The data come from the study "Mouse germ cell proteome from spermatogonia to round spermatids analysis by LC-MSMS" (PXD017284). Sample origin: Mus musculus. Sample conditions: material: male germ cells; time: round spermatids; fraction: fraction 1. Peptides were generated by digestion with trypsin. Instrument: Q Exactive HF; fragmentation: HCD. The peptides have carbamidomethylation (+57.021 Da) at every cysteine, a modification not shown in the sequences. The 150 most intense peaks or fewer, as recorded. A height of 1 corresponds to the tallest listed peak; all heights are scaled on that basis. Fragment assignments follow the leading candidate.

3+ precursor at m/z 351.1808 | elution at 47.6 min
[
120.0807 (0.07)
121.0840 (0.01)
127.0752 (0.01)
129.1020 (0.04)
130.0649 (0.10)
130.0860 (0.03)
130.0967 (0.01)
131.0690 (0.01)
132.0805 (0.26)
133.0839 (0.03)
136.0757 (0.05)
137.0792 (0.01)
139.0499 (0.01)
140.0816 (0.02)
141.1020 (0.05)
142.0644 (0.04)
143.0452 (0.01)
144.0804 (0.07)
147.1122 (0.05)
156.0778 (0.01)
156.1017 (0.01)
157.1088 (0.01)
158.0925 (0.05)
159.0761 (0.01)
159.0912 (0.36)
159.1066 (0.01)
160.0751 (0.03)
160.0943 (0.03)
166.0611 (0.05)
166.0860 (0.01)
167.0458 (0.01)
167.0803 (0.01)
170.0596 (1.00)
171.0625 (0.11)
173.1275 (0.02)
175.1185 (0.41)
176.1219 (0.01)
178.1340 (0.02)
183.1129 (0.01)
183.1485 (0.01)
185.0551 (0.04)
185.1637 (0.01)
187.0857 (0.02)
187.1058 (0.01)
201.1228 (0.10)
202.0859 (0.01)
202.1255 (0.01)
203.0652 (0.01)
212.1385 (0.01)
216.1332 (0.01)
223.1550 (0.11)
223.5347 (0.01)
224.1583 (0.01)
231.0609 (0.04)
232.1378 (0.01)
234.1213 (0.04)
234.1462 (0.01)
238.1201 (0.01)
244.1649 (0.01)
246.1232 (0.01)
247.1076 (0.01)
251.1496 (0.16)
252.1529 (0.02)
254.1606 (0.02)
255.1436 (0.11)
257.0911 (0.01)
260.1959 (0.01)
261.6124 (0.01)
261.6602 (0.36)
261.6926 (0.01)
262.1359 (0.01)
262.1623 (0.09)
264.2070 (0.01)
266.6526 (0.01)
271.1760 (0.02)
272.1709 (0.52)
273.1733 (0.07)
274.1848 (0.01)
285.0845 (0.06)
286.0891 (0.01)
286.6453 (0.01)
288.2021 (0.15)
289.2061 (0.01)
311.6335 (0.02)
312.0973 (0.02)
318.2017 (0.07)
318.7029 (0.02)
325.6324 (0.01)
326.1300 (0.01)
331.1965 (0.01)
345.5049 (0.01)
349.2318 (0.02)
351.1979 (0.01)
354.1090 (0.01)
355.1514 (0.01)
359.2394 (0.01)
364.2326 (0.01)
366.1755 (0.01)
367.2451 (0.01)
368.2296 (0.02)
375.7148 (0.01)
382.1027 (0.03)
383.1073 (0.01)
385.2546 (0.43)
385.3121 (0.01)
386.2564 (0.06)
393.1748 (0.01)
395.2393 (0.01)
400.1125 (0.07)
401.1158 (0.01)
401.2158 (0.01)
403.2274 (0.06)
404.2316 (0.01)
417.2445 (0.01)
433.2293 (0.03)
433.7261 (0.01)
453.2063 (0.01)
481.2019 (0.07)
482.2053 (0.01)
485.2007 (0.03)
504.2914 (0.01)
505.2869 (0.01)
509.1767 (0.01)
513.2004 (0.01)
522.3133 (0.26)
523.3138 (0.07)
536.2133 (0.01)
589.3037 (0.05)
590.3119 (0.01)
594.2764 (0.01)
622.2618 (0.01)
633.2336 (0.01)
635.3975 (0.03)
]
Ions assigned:
157.1088	y1-H2O
158.0925	y1-NH3
159.0912	imm. W
160.0943	imm. W iso1
175.1185	y1
176.1219	y1 iso1
203.0652	internal-DD-CO
223.1550	internal-IH-CO
224.1583	internal-IH-CO iso1
231.0609	internal-DD
251.1496	internal-IH
252.1529	internal-IH iso1
254.1606	y2-H2O
255.1436	y2-NH3
261.6602	y4 2+
262.1623	y4 2+ iso1
272.1709	y2
273.1733	y2 iso1
318.2017	y5 2+
318.7029	y5 2+ iso1
345.5049	p-NH3 3+
364.2326	internal-IHL
366.1755	internal-DIH
367.2451	y3-H2O
368.2296	y3-NH3
375.7148	y6 2+
385.2546	y3
386.2564	y3 iso1
433.2293	y7 2+
481.2019	internal-DDIH
482.2053	internal-DDIH iso1
505.2869	y4-NH3
522.3133	y4
523.3138	y4 iso1
635.3975	y5
Suggested sequence: WDDIHLPR [0.99]
Mods: none | Theoretical neutral mass: 1050.5247 Da | Share of listed intensity explained: 52% | Bonds covered: 7 of 7 | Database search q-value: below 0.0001 | Protein match: Sperm-associated microtubule inner protein 10 (Spmip10, Q9D9I1) | Organism: Mus musculus | Neutral mass: 1050.521 Da